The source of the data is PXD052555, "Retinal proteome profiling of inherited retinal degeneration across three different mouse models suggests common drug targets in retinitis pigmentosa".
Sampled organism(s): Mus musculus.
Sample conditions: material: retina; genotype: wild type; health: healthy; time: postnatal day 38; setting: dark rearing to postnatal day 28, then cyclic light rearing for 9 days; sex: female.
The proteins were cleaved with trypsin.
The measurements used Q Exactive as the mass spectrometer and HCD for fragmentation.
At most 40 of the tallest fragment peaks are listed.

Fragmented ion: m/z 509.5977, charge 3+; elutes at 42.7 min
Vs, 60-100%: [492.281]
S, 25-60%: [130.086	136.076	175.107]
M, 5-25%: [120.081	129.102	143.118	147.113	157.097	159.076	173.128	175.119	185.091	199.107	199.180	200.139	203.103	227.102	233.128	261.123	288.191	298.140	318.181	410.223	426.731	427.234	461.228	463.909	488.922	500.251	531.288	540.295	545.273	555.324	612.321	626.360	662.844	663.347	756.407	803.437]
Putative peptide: TTTGSYIANRVTDK (strong)
PTMs: none
Calculated mass: 1525.7736 Da
Intensity explained: 41%
Bond coverage: 5 of 13
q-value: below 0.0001
Protein match: Proteasome subunit beta type-6 (Psmb6, Q60692)
Position in protein: 53-66
Taxon: Mus musculus
Neutral mass: 1525.771 Da
Stretches of unproven order: G4-S5, Y6-I7, A8-D13
Peaks accounted for:
129.10	y1-H2O
130.09	y1-NH3
136.08	immonium Y
147.11	y1
175.11	a2
185.09	b2-H2O
203.10	b2
531.29	y9-H2O 2+
540.30	y9 2+
612.32	y11 2+
662.84	y12 2+
663.35	y12 2+ M+1
803.44	y7